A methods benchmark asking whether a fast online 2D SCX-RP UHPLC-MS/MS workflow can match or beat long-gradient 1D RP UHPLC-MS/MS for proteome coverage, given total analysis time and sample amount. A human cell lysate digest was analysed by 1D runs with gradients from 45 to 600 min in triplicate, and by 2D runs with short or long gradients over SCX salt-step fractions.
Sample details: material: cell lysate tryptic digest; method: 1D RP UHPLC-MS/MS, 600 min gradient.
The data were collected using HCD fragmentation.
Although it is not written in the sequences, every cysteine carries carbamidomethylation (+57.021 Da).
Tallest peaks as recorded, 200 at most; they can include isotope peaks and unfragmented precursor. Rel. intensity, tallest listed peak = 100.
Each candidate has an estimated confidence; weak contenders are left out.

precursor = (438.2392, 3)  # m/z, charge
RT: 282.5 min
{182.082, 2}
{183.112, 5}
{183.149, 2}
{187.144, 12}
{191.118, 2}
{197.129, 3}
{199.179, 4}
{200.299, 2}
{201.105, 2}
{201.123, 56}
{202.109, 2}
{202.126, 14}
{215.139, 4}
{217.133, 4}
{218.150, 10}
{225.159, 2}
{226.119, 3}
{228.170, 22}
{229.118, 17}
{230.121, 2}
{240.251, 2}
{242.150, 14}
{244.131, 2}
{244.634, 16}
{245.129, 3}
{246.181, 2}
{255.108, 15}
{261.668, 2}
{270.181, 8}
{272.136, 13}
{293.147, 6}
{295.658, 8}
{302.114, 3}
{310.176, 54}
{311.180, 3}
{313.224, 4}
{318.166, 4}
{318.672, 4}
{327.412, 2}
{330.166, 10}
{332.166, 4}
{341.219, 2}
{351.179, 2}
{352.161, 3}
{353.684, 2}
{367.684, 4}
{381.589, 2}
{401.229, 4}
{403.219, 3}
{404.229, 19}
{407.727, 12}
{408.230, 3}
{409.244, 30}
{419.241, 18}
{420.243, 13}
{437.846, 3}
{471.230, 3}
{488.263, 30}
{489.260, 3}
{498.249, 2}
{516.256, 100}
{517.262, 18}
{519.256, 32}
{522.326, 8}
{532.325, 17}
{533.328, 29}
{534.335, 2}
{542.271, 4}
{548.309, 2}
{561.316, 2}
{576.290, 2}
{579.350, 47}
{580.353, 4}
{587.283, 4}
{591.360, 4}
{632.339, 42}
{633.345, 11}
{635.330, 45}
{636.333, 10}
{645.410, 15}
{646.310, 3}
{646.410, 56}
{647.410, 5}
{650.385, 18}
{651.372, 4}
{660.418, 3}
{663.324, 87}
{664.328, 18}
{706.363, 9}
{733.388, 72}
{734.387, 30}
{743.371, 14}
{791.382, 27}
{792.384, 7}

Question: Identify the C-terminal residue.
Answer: Y, that is, tyrosine.

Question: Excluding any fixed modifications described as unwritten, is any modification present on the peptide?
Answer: Nope.

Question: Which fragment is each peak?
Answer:
182.082,y1 +Y
310.176,y2 +K
409.244,y3 +V
522.326,y4 +L
261.668,y4^2
579.350,y5 +G
650.385,y6 +A
272.136,b2 +DR
516.256,b4 +PF
663.324,b5 +F
332.166,b5^2
367.684,b6^2 +A
791.382,b7 +G
293.147,y2-NH3
255.108,b2-NH3
351.179,b3-H2O
352.161,b3-NH3
498.249,b4-H2O
488.263,a4
635.330,a5
242.150,int AGL
270.181,int GLV
341.219,int AGLV
401.229,int RPF
311.180,y2+i
517.262,b4+i
580.353,y5+i
636.333,a5+i
664.328,b5+i
792.384,b7+i

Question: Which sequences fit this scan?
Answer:
#1 DRPFFAGLVKY [99%]

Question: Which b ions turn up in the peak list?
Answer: b2, b4, b5, b6 and b7.